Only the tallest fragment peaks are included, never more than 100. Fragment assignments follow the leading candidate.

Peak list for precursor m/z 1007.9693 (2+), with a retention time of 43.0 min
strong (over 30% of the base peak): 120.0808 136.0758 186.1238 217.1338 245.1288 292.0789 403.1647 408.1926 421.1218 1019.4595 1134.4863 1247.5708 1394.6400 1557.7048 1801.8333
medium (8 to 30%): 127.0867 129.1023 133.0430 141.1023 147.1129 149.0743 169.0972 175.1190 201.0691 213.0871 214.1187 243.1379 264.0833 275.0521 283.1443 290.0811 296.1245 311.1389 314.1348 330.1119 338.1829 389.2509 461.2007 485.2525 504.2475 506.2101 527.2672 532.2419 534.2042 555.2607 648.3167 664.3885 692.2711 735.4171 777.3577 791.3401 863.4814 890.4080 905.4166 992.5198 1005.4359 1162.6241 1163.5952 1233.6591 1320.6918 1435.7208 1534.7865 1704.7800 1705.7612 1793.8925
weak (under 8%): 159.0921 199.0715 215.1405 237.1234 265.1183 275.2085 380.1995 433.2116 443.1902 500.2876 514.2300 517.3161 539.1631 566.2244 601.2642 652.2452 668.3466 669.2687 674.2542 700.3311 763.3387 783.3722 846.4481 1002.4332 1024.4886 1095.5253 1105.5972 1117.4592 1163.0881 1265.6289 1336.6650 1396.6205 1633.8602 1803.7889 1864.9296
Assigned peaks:
186.1238: a2
1134.4863: y8
1394.6400: y10
1247.5708: y9
408.1926: internal PFY
1019.4595: y7
1557.7048: y11
136.0758: immonium Y
120.0808: immonium F
1801.8333: y13
555.2607: internal PFYF
175.1190: y1
214.1187: b2
648.3167: y4
1704.7800: y12
777.3577: y5
485.2525: y3
905.4166: y6
338.1829: y2
783.3722: internal PFYFID
1002.4332: y7-NH3
1117.4592: y8-NH3
668.3466: internal PFYFI
Ranked matches: {"NVPFYFIDNQEYFYR": 0.99}
Modified residues: none
Elemental formula: C98H127N21O26
Monoisotopic mass: 2013.9261 Da
Precursor error: -1.0 ppm
Explained intensity: 40%
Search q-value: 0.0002
Observed mass: 2013.924 Da
Residues whose order the peaks leave open: N1-V2
Further peaks fit a co-eluting peptide: MC(cam)ELYPDTFAC(cam)VVDSAGIEQAFQNKK, 3+, precursor 1007.80. Ions: y1 147.1129, y2 275.2085, b2 292.0789, y3 389.2509, b3 421.1218, b4 534.2042, y6 735.4171, y8 992.5198, y9 1105.5972, y10 1162.6241, y11 1233.6591, y12 1320.6918, y13 1435.7208, y14 1534.7865, y15 1633.8602, y16 1793.8925, y17 1864.9296

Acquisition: The digesting enzyme was trypsin. MS/MS on Q Exactive HF, fragmentation by HCD.